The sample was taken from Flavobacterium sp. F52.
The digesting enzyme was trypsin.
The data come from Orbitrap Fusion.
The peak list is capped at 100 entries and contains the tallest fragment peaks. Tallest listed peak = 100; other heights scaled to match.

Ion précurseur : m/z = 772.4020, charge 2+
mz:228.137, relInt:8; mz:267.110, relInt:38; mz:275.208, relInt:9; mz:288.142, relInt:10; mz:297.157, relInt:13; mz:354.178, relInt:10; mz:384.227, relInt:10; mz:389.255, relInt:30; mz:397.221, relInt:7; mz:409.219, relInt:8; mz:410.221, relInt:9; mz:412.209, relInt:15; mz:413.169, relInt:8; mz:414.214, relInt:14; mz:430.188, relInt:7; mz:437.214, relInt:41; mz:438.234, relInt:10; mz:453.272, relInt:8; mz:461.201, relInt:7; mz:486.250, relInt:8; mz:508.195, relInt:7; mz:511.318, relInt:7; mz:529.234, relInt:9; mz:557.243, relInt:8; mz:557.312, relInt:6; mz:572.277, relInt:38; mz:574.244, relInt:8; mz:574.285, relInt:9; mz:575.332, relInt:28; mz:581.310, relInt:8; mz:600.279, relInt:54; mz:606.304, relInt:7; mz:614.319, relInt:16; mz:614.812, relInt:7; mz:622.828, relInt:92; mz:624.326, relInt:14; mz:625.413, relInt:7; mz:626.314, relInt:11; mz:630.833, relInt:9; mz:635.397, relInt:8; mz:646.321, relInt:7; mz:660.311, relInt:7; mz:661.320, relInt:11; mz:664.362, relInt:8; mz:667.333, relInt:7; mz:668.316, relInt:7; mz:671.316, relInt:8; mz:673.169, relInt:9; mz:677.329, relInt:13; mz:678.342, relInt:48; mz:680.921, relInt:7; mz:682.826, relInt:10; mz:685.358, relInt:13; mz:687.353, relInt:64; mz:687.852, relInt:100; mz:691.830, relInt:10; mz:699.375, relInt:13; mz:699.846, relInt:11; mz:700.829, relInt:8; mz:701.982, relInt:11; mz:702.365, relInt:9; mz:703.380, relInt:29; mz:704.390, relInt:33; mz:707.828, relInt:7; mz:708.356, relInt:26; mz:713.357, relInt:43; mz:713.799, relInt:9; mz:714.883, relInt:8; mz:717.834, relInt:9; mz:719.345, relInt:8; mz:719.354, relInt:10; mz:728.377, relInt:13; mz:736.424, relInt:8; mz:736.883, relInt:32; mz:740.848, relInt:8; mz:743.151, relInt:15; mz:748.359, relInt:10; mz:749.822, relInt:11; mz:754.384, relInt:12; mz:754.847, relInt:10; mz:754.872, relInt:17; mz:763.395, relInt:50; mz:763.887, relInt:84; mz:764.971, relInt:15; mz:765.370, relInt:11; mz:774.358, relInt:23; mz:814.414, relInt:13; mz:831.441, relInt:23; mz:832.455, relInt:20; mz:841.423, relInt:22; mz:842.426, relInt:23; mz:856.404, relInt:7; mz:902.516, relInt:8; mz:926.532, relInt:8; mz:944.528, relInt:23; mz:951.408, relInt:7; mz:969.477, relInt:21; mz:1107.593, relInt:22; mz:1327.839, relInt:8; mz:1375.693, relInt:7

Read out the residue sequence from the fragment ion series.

For the precursor at m/z 772.4020 in charge state 2+, the neutral mass is 1542.789 Da.

y-ion series, C-terminus onward, starting at 19.018 (water plus a proton):
y2 275.208: +256.190 = a mass that would fit K + K
y3 389.255: +114.047 = N
y4 575.332: +186.077 = W
y5 703.380: +128.048 = Q
y6 831.441: +128.061 = Q
y7 944.528: +113.087 = L/I
y8 1107.593: +163.065 = Y
MH+ - last y ion: 436.20 = a stretch of undetermined residues

b series, read from the N-terminus, starting from a proton (1.007):
b? 437.214: +436.207 = a stretch of undetermined residues
b? 600.279: +163.065 = Y
b? 713.357: +113.078 = L/I
b? 841.423: +128.066 = Q
b? 969.477: +128.054 = Q

Sequence with mass gaps: <gap 436.207>YLQQWN<gap 256.190>. L = Leu or Ile.

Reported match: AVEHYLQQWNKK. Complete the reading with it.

AVEH weighs 436.207, for the gap of 436.207.
KK weighs 256.190, for the gap of 256.190.
The whole peptide comes to 1542.794 Da, against 1542.789 measured.

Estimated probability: 99%
Annotation:
687.852: y10++ M+1
622.828: y9++
763.887: precursor-NH3++
687.353: y10++
600.279: b5
763.395: precursor-H2O++
678.342: y10-H2O++
713.357: b6
437.214: b4
267.110: int EH
736.883: y11++
389.255: y3
703.380: y5
575.332: y4
944.528: y7
831.441: y6
842.426: b7 M+1
841.423: b7
1107.593: y8
969.477: b8
614.319: y9-NH3++
412.209: b7-H2O++
414.214: int HYL
728.377: y11-NH3++
814.414: y6-NH3
275.208: y2
409.219: a4
557.243: int QQWN